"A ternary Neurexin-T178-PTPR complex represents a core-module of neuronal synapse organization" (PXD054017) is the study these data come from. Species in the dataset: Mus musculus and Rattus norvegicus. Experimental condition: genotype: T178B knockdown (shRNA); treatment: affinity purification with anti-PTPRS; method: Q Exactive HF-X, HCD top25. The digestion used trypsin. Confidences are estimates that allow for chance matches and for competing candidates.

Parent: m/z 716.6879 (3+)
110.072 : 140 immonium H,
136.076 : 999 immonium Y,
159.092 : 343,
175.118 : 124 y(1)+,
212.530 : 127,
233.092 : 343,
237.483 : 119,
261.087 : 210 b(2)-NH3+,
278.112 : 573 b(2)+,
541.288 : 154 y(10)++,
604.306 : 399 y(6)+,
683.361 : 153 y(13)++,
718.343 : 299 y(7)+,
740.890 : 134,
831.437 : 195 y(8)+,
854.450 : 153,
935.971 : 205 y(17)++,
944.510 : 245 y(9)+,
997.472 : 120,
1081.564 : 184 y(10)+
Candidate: YNYDLNGNLHLLNPSSSAR (prob. 0.99)
Molecular formula: C93H142N28O31
Theoretical neutral mass: 2147.0396 Da
Precursor error: +1.1 ppm
Cleavages seen: 8 of 18
Order not fixed by the main ion series: Y1-N2, Y3-N6, G7-L9, P14-A18